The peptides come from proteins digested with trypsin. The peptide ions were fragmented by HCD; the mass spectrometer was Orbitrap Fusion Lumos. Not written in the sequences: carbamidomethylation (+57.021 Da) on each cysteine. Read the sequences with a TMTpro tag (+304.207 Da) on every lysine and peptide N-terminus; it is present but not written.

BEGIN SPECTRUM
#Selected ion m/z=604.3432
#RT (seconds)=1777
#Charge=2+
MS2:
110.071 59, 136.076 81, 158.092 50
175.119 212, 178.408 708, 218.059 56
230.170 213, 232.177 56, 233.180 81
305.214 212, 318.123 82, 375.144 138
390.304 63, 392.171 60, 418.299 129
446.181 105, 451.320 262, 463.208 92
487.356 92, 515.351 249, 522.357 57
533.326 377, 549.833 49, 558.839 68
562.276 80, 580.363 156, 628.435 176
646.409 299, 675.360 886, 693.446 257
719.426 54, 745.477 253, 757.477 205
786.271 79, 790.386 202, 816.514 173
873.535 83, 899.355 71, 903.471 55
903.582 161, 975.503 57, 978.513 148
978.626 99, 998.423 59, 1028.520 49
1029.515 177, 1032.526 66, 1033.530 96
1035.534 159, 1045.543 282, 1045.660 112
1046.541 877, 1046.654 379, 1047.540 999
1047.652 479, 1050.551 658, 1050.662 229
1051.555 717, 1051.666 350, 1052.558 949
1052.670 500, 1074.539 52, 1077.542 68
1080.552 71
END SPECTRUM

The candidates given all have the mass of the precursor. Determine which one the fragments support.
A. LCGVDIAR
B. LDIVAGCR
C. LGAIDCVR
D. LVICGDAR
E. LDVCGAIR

B
Matched b and y ions per candidate: 3 for A, 12 for B, 3 for C, 3 for D and 5 for E.

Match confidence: 99%
Peak identities: y1 +R = 175.119, y3 +GC = 392.171, y4 +A = 463.208, y5 +V = 562.276, y6 +I = 675.360, y7 +D = 790.386, b1 +L = 418.299, b2 +D = 533.326, b3 +I = 646.409, b4 +V = 745.477, b5 +A = 816.514, b6 +G = 873.535, y1-NH3 = 158.092, y2-NH3 = 318.123, y3-NH3 = 375.144, y4-NH3 = 446.181, a1 = 390.304, cleaved tag = 305.214